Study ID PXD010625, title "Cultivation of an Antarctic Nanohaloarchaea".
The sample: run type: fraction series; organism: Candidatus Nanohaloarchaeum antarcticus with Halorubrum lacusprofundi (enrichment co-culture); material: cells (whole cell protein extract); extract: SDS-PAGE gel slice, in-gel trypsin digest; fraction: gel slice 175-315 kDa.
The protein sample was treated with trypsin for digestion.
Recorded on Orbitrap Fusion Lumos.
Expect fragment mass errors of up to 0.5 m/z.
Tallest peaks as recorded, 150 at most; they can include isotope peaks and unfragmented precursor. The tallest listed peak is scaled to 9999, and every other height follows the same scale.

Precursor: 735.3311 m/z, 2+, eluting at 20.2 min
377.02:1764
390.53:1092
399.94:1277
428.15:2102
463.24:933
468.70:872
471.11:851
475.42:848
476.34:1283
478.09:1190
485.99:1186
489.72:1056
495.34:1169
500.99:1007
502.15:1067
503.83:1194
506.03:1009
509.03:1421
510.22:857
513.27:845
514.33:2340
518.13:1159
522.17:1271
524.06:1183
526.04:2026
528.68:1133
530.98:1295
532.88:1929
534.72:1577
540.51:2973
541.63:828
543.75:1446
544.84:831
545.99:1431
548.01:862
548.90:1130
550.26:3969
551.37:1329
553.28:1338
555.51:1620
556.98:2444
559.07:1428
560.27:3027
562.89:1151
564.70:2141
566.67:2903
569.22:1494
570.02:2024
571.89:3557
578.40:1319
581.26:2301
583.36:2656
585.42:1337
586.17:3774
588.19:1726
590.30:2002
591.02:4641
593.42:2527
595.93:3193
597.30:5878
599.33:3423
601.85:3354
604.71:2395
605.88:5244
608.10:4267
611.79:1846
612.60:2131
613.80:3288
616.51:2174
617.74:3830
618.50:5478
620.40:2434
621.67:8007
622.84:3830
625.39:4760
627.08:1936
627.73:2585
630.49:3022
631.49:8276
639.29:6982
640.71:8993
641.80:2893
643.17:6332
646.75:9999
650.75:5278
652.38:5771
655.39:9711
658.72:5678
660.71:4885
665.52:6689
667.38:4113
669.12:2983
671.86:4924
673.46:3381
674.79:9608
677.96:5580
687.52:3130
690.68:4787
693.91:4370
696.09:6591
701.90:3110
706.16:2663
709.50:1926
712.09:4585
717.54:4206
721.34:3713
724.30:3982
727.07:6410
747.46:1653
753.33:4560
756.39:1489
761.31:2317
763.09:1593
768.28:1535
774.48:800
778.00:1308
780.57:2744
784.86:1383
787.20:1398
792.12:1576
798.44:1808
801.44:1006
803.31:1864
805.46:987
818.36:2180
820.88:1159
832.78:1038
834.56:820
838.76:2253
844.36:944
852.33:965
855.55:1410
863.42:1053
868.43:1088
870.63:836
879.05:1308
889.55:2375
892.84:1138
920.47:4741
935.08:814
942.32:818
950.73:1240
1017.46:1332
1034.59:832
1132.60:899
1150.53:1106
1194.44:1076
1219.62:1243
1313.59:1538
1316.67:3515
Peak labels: 920.47 -> b8, 550.26 -> y4, 377.02 -> b3, 1313.59 -> y11, 1017.46 -> b9-17, 551.37 -> y4 isotope, 478.09 -> b4, 1150.53 -> y10, 1194.44 -> b10, 805.46 -> b7, 1034.59 -> b9
Candidates, best first:
- RYGTNNVDNC(cam)TR (confidence 90%)
Modified residues: carbamidomethylation on C10 | Calculated monoisotopic mass: 1468.6477 Da | Error: -0.1 ppm | Cleavages seen: 8 of 11 | Observed mass: 1468.648 Da